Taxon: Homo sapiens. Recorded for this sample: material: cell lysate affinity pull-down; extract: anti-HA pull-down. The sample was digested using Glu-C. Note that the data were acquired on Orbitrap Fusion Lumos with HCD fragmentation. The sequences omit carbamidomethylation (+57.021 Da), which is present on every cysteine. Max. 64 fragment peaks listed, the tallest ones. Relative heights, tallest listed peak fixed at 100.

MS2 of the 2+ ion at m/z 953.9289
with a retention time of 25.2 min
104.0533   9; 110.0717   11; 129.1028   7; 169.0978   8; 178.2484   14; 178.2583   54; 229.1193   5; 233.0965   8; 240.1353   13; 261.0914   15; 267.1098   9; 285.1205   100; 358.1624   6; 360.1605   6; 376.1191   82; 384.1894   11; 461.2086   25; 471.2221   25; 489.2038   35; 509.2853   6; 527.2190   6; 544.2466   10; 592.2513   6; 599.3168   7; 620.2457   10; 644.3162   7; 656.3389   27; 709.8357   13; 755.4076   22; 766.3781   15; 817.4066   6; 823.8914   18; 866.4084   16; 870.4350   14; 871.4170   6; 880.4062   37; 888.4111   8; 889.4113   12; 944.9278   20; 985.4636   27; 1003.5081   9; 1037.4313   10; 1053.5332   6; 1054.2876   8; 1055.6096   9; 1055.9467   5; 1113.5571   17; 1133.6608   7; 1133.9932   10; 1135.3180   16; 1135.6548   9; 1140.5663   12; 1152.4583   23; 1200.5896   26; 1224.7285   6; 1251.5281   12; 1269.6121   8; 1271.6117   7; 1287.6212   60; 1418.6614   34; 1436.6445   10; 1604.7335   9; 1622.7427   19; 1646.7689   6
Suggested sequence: MEDLMSSKDDVGKSVHE
Posterior probability: 0.99
Next best: none close
Matched intensity: 76% | Bonds covered: 16 of 16 | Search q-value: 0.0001 | Organism: Homo sapiens | Observed mass: 1905.843 Da | Residues whose order the peaks leave open: none
Fragment assignments:
- 285.1205: y2
- 376.1191: b3
- 1287.6212: y12
- 880.4062: b16(2+)
- 489.2038: b4
- 1418.6614: y13
- 656.3389: y6
- 985.4636: y9
- 1200.5896: y11
- 471.2221: y4
- 461.2086: a4
- 1152.4583: b10
- 755.4076: y7
- 944.9278: precursor-H2O(2+)
- 1622.7427: b15
- 823.8914: y15(2+)
- 1113.5571: y10
- 766.3781: y14(2+)
- 261.0914: b2
- 870.4350: y8
- 709.8357: y13(2+)
- 1251.5281: b11
- 110.0717: imm(H)
- 384.1894: y3
- 620.2457: b5
- 1436.6445: b13
- 1037.4313: b9
- 1604.7335: b15-H2O
- 104.0533: imm(M)
- 267.1098: y2-H2O
- 888.4111: y16(2+)
- 1269.6121: y12-H2O
- 233.0965: a2
- 599.3168: y5
- 644.3162: y12(2+)
- 358.1624: internal EDL
- 592.2513: a5
- 1646.7689: y15
- 360.1605: internal DLM
- 229.1193: internal DL